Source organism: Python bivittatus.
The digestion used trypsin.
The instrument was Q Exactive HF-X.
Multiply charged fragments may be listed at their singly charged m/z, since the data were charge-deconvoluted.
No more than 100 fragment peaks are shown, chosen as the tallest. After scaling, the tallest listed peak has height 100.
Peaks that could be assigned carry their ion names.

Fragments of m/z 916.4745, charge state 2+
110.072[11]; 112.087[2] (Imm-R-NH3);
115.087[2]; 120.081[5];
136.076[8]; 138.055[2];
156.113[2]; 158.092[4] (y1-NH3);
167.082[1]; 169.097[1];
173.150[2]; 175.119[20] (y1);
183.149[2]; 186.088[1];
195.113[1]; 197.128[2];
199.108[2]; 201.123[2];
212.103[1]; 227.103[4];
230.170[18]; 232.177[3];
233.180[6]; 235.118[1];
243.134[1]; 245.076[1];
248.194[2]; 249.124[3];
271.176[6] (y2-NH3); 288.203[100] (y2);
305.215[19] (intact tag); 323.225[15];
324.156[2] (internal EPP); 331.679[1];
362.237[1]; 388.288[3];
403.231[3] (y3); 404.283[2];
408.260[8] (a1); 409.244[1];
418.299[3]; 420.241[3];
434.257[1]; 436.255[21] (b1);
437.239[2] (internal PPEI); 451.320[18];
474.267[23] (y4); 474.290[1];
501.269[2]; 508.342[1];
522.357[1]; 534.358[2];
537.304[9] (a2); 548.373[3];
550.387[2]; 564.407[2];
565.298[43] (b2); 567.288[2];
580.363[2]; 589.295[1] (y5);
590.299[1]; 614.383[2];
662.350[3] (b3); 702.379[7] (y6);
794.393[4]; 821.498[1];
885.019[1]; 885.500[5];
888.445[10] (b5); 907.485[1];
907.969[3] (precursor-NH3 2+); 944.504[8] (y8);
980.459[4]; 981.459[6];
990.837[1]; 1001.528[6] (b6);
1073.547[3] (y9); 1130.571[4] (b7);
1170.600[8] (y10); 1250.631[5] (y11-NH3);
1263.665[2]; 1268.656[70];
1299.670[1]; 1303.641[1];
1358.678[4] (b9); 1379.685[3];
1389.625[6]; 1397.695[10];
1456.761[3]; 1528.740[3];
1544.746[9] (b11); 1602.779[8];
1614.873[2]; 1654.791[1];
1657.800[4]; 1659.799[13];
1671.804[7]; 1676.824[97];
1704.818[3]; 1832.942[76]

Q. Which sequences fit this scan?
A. [+304.2071]-MEPPEIELDADLR
Confidence in the match: 0.99

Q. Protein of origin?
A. Titin (TTN, A0A9F5I8Y1), residues 24395 to 24407.

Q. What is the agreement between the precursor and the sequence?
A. The calculated m/z equals 916.4752; accordingly, the error equals -0.7 ppm.

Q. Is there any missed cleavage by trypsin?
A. It has none.